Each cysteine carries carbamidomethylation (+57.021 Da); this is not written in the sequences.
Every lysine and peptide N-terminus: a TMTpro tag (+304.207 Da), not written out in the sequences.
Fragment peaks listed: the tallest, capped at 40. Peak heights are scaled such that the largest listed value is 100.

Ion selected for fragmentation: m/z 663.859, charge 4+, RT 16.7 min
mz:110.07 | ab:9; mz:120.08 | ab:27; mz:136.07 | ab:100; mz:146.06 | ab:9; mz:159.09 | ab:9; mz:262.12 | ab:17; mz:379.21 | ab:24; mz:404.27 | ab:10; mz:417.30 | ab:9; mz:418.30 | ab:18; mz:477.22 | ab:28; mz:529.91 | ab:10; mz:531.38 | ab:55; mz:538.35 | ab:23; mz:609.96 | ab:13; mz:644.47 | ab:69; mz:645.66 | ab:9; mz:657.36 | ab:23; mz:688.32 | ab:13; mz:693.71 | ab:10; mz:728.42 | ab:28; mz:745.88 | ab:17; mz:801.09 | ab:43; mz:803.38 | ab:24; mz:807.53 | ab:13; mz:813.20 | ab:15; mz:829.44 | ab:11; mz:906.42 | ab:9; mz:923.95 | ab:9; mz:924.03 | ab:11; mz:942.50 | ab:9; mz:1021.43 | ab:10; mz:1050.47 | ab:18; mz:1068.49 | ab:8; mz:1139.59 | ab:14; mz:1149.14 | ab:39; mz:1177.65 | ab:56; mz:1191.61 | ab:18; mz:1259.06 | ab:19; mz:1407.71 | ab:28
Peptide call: LLLYQLFNYLNHWNHFGR (fairly confident)
Mods: only the fixed ones | Intensity explained: 42% | Cleavages seen: 6 of 17 | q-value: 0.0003 | Source protein: Fructosamine-3-kinase (FN3K, Q9H479) | Position in protein: 277-294 | Species: Homo sapiens | Neutral mass: 2651.407 Da
Assigned peaks:
mz,ion
136.07,Imm-Y
644.47,b3
531.38,b2
477.22,y7++
120.08,Imm-F
379.21,y3
418.30,b1
1050.47,y8-NH3
807.53,b4
159.09,Imm-W
110.07,Imm-H

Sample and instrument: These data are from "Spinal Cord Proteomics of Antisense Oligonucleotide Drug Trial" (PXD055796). Sampled organism(s): Homo sapiens. The sample: run type: fraction series; material: spinal cord tissue; extract: high-pH reversed-phase peptide fraction; fraction: 87. Cleavage enzyme: trypsin. Tandem mass spectra were obtained on Orbitrap Astral by means of HCD fragmentation.